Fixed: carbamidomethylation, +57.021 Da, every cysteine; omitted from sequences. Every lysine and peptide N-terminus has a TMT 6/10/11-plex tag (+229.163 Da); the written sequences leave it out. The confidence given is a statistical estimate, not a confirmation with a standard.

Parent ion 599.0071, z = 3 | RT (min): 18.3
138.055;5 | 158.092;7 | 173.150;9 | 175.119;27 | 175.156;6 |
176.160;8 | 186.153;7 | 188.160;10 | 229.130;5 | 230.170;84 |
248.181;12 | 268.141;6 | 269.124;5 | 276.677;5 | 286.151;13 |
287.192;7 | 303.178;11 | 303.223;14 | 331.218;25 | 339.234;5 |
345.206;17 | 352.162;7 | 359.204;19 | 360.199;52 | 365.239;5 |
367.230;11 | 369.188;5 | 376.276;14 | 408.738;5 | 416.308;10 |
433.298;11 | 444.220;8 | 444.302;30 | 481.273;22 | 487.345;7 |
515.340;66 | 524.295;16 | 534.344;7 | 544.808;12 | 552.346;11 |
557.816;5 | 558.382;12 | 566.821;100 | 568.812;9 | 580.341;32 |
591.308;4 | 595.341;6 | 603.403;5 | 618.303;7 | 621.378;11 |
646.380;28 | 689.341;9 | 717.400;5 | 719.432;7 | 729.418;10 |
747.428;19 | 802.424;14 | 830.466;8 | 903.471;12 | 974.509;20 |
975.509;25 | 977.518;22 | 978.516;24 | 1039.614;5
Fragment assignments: 376.276 -> y1, 433.298 -> y2, 534.344 -> y3, 621.378 -> y4, 367.230 -> b1, 481.273 -> b2, 580.341 -> b3, 717.400 -> b4, 359.204 -> b4++, 408.738 -> b5++, 339.234 -> a1, 552.346 -> a3, 230.170 -> cleaved tag
Top candidate: HNVHVMNISTGK, probability 0.99
Modified residues: only the fixed ones
Explained intensity: 24%
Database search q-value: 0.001
Taxon: Rattus norvegicus
Order taken from the database: M6-I8

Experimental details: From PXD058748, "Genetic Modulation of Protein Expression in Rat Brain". Sample species: Rattus norvegicus. Cleaved with trypsin. How were the spectra acquired? On Orbitrap Fusion, using HCD.